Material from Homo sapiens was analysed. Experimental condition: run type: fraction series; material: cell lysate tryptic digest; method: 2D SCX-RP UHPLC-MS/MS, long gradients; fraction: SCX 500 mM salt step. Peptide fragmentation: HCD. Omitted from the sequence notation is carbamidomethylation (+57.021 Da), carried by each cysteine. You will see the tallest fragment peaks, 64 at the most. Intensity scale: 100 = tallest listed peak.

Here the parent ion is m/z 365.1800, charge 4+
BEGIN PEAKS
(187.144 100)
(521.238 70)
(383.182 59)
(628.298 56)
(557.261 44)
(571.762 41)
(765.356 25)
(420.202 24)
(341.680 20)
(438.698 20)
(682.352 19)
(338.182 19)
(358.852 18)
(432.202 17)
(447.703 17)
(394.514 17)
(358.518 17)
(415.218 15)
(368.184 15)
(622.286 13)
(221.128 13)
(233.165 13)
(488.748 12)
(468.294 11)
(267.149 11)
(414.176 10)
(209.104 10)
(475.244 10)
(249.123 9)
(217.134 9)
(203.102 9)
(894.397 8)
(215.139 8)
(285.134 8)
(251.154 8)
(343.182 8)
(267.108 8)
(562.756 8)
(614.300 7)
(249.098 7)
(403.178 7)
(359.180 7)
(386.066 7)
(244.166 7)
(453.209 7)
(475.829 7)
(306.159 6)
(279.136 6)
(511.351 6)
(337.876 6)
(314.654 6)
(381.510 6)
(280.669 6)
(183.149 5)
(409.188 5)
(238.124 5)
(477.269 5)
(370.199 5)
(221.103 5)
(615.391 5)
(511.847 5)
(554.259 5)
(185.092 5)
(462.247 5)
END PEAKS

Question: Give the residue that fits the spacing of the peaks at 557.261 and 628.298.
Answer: Delta = 71.037; match: alanine (A) (residue mass 71.037).

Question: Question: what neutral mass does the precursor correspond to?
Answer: Evaluating 4 × (m/z − 1.00728) gives 1456.691 Da.

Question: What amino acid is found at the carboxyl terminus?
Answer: Arginine, written R.

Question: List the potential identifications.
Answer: TITTFEHAHNMR
Confidence: 99%

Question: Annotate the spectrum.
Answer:
  185.09 int. TT-H2O
  187.14 a2
  203.10 int. TT
  209.10 int. HA
  215.14 b2
  221.13 int. TF-CO
  249.10 int. EH-H2O
  249.12 int. TF
  267.11 int. EH
  279.14 y4²⁺
  306.16 y2
  314.65 y5²⁺
  381.51 y9³⁺
  383.18 y6²⁺
  403.18 y3-NH3
  414.18 int. FEH
  420.20 y3
  438.70 y7-H2O²⁺
  447.70 y7²⁺
  521.24 y8²⁺
  557.26 y4
  562.76 y9-H2O²⁺
  571.76 y9²⁺
  622.29 y10²⁺
  628.30 y5
  765.36 y6
  894.40 y7

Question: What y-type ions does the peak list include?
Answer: y2, y3, y4, y5, y6, y7, y8, y9 and y10.

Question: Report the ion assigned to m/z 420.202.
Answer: What appears at m/z 420.202 is y3, namely the last 3 residues (NMR), charge 1+.

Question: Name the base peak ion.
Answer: mz=187.144; ion=a2; description=the first 2 residues (TI), charge 1+, minus CO

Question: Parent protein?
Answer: Elongation factor 2 (EEF2, P13639), residues 484 to 495.